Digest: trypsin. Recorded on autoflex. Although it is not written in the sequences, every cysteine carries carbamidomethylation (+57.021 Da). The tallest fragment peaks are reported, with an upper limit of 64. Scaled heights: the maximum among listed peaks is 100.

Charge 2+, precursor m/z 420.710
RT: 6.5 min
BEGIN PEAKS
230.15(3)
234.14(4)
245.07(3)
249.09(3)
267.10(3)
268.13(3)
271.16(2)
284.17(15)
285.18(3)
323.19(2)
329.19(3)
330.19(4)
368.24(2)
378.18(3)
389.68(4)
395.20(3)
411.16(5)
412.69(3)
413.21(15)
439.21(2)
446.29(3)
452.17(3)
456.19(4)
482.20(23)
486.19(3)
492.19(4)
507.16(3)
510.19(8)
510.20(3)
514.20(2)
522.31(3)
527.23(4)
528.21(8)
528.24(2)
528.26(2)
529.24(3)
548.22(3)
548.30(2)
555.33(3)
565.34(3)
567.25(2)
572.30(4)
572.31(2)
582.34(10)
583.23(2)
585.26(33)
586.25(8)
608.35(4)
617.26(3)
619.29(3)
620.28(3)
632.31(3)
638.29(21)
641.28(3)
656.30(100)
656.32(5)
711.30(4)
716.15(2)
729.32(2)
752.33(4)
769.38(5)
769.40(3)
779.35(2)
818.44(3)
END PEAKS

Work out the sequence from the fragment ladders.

For precursor m/z 420.710 and charge 2+: neutral mass 839.405 Da.

y ions in order from the C-terminus, measured from water plus a proton (19.018):
y2 284.17: +265.15 = tentatively H + K, order unknown
y3 413.21: +129.04 = E
y4 528.24: +115.03 = D
y5 585.26: +57.02 = G
y6 656.30: +71.04 = A
y7 769.38: +113.08 = L/I
Last y -> MH+ (whole peptide): 71.03 = A

Sequence with mass gaps: ALAGDE<gap 265.15>. L = Leu or Ile.

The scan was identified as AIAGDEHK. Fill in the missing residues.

Gap 265.15 -> HK (265.154)
Whole peptide: calculated 839.414 Da, measured 839.405.

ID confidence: 99%
Labelled peaks:
284.17,y2+
413.21,y3+
528.24,y4+
585.26,y5+
656.30,y6+
769.38,y7+
395.20,y3-H2O+
567.25,y5-H2O+
638.29,y6-H2O+